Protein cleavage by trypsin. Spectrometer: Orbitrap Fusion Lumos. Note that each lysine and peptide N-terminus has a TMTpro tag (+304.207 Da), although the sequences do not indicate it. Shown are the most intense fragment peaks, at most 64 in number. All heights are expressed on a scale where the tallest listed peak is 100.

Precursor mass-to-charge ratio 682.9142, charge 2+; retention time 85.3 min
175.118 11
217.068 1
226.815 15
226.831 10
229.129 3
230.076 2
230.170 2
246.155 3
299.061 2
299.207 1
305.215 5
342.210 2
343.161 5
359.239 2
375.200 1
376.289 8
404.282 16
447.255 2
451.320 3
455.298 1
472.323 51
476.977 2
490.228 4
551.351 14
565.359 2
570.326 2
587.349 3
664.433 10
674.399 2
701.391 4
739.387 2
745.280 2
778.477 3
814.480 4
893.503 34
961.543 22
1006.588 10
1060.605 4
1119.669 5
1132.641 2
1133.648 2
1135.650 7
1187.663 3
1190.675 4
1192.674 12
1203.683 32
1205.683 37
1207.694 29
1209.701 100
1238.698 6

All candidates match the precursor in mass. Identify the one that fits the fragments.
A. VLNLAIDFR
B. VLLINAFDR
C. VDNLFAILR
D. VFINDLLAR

Final answer: D, VFINDLLAR. b and y ion matches: 3 for A, 3 for B, 5 for C and 15 for D.

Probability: 0.99
Fragment ions: y4+ 472.323, b5+ 893.503, y8+ 961.543, b1+ 404.282, b2+ 551.351, y1+ 175.118, b3+ 664.433, b6+ 1006.588, a1+ 376.289, intact tag 305.215, b7+ 1119.669, internal IND 343.161, internal FIND 490.228, y7+ 814.480, y6+ 701.391, y2-NH3+ 229.129, y2+ 246.155, y5+ 587.349, b4+ 778.477, internal ND 230.076, y3+ 359.239, precursor-NH3++ 674.399, y3-NH3+ 342.210, y5-NH3+ 570.326, y4-NH3+ 455.298, internal FIN 375.200